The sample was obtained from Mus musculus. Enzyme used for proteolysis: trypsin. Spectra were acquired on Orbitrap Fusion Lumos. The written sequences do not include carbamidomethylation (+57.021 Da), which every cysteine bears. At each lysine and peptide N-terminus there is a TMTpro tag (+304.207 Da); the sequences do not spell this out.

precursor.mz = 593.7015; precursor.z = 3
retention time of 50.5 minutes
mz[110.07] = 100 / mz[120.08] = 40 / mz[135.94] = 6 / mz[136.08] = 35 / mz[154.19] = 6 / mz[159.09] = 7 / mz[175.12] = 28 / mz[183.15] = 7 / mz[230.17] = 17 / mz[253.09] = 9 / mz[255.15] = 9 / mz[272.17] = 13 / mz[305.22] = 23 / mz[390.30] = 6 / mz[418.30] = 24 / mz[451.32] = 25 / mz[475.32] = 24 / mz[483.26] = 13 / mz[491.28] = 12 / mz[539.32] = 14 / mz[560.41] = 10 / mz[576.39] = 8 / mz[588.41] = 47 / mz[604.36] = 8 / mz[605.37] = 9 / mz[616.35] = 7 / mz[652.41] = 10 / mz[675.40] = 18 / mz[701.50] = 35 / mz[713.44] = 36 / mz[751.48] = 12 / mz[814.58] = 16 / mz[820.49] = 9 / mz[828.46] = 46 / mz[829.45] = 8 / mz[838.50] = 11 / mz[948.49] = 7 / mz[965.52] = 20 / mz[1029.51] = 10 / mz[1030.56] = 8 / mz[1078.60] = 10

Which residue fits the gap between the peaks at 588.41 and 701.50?
The gap equals 113.09 and corresponds to leucine or isoleucine (L/I), which has a residue mass of 113.08.

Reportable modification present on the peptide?
No, there is none to report.

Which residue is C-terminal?
Arginine (R)

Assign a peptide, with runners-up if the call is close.
LGLLLHDSIQIPR (confidence 99%)

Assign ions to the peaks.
{"immonium H": 110.07, "b(3)": 588.41, "y(7)": 828.46, "y(6)": 713.44, "b(4)": 701.50, "y(1)": 175.12, "b(1)": 418.30, "b(2)": 475.32, "intact tag": 305.22, "y(8)": 965.52, "b(5)": 814.58, "y(8)++": 483.26, "y(2)": 272.17, "y(9)": 1078.60, "a(3)": 560.41, "y(2)-NH3": 255.15, "HD internal": 253.09, "y(8)-NH3": 948.49, "a(1)": 390.30}

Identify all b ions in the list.
b1, b2, b3, b4 and b5.

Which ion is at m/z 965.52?
For m/z 965.52, the assignment is y(8): the last 8 residues (HDSIQIPR), charge 1+.